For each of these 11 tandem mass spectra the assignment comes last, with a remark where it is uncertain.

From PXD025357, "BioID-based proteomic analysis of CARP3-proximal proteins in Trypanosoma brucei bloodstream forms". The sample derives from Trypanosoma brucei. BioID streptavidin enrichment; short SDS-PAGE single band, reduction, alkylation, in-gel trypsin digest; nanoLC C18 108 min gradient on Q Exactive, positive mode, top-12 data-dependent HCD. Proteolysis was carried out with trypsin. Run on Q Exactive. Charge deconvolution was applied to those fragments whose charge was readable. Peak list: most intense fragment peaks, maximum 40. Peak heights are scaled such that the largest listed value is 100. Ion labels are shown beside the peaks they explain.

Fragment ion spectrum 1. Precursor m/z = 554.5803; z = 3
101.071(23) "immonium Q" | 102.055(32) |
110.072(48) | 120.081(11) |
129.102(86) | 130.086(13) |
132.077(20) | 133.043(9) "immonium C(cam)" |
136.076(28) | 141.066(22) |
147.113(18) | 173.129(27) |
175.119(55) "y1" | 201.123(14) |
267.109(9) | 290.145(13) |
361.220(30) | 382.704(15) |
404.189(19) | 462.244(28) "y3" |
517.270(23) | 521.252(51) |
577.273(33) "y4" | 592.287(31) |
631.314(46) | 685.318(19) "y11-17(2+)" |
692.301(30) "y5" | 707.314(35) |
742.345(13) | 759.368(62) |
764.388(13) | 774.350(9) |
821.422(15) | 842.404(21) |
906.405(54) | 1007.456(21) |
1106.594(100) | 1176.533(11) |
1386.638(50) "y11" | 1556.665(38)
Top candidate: NC(+57.02)QRPANQDDWTR picked at isotope +1 [fairly high]
Modified residues: carbamidomethylation on C2
Precursor neutral mass: 1660.719 Da (M+1 peak)
Order not shown by the fragments: N1-C2, Q3-Q8, W11-T12

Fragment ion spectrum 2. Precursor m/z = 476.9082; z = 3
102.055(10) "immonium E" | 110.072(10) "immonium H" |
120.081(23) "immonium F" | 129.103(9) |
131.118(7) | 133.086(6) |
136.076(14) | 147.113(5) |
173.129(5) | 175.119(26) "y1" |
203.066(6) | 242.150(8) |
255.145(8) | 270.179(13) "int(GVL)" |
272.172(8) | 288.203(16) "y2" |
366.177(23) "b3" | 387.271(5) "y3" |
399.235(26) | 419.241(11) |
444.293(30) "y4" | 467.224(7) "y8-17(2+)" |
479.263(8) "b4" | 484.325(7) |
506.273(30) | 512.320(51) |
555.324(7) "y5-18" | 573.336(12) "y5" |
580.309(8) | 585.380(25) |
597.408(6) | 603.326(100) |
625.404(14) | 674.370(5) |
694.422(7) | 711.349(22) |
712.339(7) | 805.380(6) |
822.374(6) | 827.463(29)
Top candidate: LDHIFN(+0.98)DEGVLR [fairly high]
Modified residues: deamidation on N6
Precursor neutral mass: 1427.703 Da
Order not shown by the fragments: L1-H3, F5-D7

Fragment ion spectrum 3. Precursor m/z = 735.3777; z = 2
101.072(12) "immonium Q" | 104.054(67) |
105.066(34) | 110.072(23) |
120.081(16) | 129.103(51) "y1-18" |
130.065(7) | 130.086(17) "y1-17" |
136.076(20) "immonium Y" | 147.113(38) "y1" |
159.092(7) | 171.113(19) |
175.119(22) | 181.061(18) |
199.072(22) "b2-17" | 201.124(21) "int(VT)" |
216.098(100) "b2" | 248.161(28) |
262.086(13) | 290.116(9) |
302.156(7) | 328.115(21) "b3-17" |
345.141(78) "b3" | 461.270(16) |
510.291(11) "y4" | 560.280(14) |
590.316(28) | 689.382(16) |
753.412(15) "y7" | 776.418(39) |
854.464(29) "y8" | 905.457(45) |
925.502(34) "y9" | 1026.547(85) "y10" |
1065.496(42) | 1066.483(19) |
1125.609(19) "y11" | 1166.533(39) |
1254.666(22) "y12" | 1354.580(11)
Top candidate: SQEVTATATASYLK [high]
Modified residues: none
Precursor neutral mass: 1468.741 Da
Order not shown by the fragments: S1-Q2, A8-A10, S11-L13

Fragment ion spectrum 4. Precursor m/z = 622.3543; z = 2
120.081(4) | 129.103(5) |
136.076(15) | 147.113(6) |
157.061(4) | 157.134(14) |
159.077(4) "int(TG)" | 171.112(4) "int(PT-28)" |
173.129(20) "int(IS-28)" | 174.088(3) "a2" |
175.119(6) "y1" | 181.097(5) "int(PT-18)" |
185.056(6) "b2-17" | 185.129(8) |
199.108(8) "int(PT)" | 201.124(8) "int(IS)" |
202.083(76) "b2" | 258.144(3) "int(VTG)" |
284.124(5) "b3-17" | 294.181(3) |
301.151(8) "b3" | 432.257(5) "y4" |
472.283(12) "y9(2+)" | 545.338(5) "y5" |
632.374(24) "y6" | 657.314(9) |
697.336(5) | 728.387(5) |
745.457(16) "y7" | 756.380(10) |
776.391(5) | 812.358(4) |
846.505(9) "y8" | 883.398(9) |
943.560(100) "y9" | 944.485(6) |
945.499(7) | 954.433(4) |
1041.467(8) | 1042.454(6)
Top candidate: SNVPTISIVTGR [high]
Modified residues: none
Precursor neutral mass: 1242.694 Da
Order not shown by the fragments: S1-N2, V9-G11

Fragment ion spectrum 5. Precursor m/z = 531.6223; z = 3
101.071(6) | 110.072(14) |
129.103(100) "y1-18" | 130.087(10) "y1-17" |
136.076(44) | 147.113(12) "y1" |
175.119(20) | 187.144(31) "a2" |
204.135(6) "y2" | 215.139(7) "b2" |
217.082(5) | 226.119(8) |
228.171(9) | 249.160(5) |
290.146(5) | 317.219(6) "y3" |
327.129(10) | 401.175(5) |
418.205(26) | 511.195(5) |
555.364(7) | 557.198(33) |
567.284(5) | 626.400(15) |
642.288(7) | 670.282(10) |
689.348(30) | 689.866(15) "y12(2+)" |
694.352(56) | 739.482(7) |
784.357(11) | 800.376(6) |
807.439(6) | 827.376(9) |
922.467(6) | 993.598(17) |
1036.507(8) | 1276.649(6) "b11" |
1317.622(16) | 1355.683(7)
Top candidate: TIEKFEKE(+14.02)AADIGK [very low] / TIEKFE(+14.02)KEAADIGK [very low] / TIE(+14.02)KFEKEAADIGK [very low] / TIEKFEKEAAD(+14.02)IGK [very low]
Localization is not certain.
Precursor neutral mass: 1591.845 Da

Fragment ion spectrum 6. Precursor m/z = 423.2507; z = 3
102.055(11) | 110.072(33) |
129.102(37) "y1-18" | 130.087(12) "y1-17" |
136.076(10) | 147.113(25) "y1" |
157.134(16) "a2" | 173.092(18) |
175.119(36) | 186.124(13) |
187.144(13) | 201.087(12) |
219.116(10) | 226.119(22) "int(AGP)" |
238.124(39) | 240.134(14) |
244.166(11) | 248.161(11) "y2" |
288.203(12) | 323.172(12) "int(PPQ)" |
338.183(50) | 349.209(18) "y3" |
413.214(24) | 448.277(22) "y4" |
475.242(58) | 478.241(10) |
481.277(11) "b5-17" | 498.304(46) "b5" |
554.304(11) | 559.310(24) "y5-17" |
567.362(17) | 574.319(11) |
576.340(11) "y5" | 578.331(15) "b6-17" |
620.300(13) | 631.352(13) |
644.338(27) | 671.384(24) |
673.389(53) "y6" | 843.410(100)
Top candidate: LAK(+57.02)AGPPQVTTK [low] / (+57.02)-LAKAGPPQVTTK [very low]
Localization is not certain.
Precursor neutral mass: 1266.730 Da

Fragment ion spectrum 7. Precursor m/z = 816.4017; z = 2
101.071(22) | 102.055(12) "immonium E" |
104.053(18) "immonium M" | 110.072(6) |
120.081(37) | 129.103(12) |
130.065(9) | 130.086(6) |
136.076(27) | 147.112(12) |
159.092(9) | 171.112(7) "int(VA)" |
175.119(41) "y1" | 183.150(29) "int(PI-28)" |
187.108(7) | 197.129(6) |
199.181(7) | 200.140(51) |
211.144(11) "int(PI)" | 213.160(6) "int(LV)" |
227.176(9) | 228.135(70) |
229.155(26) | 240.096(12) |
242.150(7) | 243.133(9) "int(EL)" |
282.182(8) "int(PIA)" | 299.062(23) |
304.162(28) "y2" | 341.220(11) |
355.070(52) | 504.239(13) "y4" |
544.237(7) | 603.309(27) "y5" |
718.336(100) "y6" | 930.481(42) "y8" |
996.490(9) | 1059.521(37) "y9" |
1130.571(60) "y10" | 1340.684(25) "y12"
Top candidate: MC(+57.02)PIAELVDVAEER [fairly high]
Modified residues: carbamidomethylation on C2
Precursor neutral mass: 1630.789 Da
Order not shown by the fragments: M1-C2, P3-I4, L7-V8, A11-E12

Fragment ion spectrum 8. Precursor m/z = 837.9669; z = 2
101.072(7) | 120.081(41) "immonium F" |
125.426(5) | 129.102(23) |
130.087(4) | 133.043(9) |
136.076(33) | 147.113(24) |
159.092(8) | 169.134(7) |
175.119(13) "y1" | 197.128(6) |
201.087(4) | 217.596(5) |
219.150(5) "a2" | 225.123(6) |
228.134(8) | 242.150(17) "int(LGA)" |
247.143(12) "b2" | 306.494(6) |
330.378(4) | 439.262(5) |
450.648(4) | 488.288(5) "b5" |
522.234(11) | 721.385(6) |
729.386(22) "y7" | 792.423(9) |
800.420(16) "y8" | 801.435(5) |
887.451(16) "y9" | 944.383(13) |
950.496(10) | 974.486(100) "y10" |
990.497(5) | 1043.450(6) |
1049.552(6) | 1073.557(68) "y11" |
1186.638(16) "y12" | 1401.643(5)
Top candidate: VFLGALVSSAPTAGEVR picked at isotope +1 [high]
Modified residues: none
Precursor neutral mass: 1673.919 Da (M+1 peak)
Order not shown by the fragments: V1-F2, L3-A5, P11-V16

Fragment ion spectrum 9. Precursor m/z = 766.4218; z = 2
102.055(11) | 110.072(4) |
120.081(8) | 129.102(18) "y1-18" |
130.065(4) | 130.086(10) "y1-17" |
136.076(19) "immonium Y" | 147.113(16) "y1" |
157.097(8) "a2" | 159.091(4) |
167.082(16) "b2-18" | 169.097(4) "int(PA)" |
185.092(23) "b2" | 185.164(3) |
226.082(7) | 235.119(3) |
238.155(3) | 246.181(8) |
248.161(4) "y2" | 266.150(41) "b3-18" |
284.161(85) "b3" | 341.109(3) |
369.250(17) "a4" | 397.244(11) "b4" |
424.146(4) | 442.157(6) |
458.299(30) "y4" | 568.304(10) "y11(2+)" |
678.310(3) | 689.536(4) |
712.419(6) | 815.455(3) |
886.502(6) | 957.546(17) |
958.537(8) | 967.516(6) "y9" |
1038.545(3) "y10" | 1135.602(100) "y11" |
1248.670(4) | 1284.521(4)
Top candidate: PSVLPASTASYPITK [high]
Modified residues: none
Precursor neutral mass: 1530.829 Da
Order not shown by the fragments: P1-S2, S7-Y11, P12-I13

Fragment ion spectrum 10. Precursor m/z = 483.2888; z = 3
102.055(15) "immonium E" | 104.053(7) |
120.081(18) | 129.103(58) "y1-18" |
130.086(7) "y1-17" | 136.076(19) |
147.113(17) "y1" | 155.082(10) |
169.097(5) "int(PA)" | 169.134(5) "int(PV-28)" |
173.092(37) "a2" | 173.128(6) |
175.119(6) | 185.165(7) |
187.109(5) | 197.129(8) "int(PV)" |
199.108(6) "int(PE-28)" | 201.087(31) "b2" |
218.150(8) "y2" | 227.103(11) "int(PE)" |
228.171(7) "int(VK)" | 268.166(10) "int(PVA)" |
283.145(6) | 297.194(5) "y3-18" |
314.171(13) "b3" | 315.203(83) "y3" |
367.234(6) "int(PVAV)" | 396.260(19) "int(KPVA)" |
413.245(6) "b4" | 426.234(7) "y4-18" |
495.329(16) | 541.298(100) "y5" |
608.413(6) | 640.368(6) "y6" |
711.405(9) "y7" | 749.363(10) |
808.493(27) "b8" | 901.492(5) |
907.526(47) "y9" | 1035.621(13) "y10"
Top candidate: AELVKPVAVPEPAK [medium]
Precursor neutral mass: 1446.845 Da

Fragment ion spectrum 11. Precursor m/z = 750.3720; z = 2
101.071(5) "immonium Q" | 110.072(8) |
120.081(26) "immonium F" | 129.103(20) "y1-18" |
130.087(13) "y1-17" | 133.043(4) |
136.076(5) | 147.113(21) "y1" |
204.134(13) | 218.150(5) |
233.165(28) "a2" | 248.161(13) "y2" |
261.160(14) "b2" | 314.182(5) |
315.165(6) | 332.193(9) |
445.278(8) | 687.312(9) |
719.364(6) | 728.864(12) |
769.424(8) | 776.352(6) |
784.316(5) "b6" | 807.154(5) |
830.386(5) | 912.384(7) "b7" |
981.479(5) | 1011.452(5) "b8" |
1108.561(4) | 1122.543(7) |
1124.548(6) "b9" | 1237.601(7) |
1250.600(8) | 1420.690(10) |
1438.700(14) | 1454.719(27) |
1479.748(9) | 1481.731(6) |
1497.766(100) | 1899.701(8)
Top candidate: FLEQQNQVLQTK with an aluminium ion in place of three protons (+23.958 Da) (unlocalised) [fairly high]
Precursor neutral mass: 1498.729 Da